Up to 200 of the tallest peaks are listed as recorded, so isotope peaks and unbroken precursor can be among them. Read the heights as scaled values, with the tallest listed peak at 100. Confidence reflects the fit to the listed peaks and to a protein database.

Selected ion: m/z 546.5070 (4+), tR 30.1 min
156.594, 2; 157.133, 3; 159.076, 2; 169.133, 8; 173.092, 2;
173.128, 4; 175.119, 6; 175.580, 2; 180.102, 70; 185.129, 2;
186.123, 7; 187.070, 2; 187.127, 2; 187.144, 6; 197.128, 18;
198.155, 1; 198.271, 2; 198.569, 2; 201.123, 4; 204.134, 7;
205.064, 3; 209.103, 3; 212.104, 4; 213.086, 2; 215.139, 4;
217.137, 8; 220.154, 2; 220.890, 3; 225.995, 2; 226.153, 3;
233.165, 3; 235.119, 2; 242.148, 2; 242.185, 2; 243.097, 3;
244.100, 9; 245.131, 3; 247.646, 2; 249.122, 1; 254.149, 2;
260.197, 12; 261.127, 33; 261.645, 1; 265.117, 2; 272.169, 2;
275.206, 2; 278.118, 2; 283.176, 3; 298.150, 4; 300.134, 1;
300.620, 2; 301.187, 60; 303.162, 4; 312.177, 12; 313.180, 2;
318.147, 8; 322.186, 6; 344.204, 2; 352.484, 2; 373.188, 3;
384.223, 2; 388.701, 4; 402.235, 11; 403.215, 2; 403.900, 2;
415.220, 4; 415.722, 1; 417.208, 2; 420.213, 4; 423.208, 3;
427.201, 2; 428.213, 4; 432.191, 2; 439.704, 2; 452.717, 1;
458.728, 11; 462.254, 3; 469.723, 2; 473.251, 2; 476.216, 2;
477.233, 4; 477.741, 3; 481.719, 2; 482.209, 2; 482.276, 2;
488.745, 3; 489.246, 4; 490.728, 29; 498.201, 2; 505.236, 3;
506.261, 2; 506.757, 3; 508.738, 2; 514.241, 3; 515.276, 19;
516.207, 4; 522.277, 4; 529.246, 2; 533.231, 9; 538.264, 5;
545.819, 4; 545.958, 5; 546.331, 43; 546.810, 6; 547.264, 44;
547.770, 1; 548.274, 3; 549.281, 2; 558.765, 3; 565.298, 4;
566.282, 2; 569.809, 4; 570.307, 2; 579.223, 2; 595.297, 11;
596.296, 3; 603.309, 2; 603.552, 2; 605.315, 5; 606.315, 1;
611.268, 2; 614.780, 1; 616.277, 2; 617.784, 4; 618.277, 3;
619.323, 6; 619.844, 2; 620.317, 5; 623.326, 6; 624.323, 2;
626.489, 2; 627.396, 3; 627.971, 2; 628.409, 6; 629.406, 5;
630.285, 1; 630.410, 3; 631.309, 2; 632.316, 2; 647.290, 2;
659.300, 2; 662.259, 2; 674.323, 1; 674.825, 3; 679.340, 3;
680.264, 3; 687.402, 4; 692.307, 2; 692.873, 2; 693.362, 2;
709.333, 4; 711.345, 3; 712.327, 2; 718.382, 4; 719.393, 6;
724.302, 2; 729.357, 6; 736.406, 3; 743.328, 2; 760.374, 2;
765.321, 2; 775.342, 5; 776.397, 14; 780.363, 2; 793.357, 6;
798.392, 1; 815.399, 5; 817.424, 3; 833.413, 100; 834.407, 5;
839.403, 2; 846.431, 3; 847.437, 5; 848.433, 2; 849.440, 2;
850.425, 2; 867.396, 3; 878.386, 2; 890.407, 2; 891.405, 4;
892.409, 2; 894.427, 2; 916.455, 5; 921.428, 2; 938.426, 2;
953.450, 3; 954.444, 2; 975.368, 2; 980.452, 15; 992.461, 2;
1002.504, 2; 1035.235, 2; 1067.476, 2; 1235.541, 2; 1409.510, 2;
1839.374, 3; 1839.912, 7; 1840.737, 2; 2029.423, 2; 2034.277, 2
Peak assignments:
y1	175.119
y2	312.177
y2++	156.594
y3	427.201
y5	595.297
y5++	298.150
y6	709.333
y7	780.363
y8	867.396
y9	938.426
y9++	469.723
y10	1067.476
y13++	724.302
b3	423.208
b3++	212.104
b4	522.277
b4++	261.645
b5	623.326
b6	736.406
b7	839.403
b7++	420.213
b8	953.450
b8++	477.233
b9++	558.765
y6-NH3	692.307
y9-NH3	921.428
b5-H2O	605.315
b5-H2O++	303.162
b10-NH3++	614.780
y2 isotope	313.180
y5 isotope	596.296
b5-H2O isotope	606.315
b8 isotope	954.444
Peptide: RHEVTICNYEASANPADHR
Estimated confidence: 90%
Runners-up: -
PTMs: none; Chemical formula: C90H139N31O31S; Calculated mass: 2181.9974 Da; Error: +0.7 ppm; Intensity explained: 11%; From protein: PITH domain-containing protein 1 (PITHD1, Q9GZP4)
Looks chimeric with: LAHPNKPKDHVFLCEGEEPKSDLK/5 at m/z 547.08, with b2 185.129, y2 260.197, b3 322.186, y4 462.254, y6 687.402, y9 1002.504

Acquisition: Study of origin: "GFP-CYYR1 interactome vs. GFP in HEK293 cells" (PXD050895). The sample comes from Homo sapiens. The sample: strain: HEK293; material: cell lysate; extract: GFP-Trap affinity pull-down. Digestion protease: trypsin. Acquisition: HCD on Q Exactive HF-X.